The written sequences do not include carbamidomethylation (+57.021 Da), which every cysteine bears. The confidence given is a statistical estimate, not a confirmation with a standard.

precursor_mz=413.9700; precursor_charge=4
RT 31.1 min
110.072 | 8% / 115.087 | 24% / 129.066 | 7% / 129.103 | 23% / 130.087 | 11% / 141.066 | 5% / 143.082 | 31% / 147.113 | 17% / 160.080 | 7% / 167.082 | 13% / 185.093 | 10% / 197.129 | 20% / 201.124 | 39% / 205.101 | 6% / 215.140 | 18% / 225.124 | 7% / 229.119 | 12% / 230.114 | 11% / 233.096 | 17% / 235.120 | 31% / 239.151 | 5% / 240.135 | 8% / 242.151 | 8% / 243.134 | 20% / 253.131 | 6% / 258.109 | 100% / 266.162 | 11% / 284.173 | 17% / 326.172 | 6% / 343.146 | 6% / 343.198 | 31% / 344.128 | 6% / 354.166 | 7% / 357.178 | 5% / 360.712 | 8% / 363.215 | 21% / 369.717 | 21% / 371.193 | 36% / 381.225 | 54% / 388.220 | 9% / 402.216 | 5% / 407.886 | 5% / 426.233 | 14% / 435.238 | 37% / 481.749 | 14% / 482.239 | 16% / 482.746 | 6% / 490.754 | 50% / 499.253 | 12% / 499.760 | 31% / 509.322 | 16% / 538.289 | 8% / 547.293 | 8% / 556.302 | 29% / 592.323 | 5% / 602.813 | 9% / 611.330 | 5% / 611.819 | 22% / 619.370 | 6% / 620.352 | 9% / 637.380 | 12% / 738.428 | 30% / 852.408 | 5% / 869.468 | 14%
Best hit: [Carbamyl]-AADLQLEMTQKPHK
Conf.: highly likely, 90%
PTMs: carbamylation on the N-terminus
Chemical formula: C70H117N21O23S
Calculated mass: 1651.8352 Da
Error: +9.5 ppm
Backbone bonds with an ion: 9 of 13
Organism: Homo sapiens
Neutral mass: 1651.851 Da
Residues whose order the peaks leave open: A1-Q5
Matched peaks:
110.072 | 8% imm. H / 115.087 | 24% ? / 129.066 | 7% ? / 129.103 | 23% y1-H2O / 130.087 | 11% y1-NH3 / 141.066 | 5% ? / 143.082 | 31% ? / 147.113 | 17% y1 / 160.080 | 7% ? / 167.082 | 13% ? / 185.093 | 10% ? / 197.129 | 20% ? / 201.124 | 39% ? / 205.101 | 6% ? / 215.140 | 18% ? / 225.124 | 7% ? / 229.119 | 12% ? / 230.114 | 11% ? / 233.096 | 17% ? / 235.120 | 31% ? / 239.151 | 5% ? / 240.135 | 8% ? / 242.151 | 8% ? / 243.134 | 20% ? / 253.131 | 6% ? / 258.109 | 100% ? / 266.162 | 11% y2-H2O / 284.173 | 17% y2 / 326.172 | 6% ? / 343.146 | 6% ? / 343.198 | 31% ? / 344.128 | 6% ? / 354.166 | 7% ? / 357.178 | 5% DLQ internal / 360.712 | 8% y6-H2O^2+ / 363.215 | 21% y3-H2O / 369.717 | 21% y6^2+ / 371.193 | 36% QLE internal / 381.225 | 54% y3 / 388.220 | 9% ? / 402.216 | 5% ? / 407.886 | 5% ? / 426.233 | 14% y7-H2O^2+ / 435.238 | 37% y7^2+ / 481.749 | 14% ? / 482.239 | 16% ? / 482.746 | 6% ? / 490.754 | 50% y8-H2O^2+ / 499.253 | 12% ? / 499.760 | 31% y8^2+ / 509.322 | 16% y4 / 538.289 | 8% ? / 547.293 | 8% y9-H2O^2+ / 556.302 | 29% y9^2+ / 592.323 | 5% ? / 602.813 | 9% ? / 611.330 | 5% y10-H2O^2+ / 611.819 | 22% y10-NH3^2+ / 619.370 | 6% ? / 620.352 | 9% y5-NH3 / 637.380 | 12% y5 / 738.428 | 30% y6 / 852.408 | 5% ? / 869.468 | 14% y7

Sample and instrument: The biological source of the sample is Homo sapiens. Proteins were subjected to digestion with trypsin. Precursor fragmentation: HCD.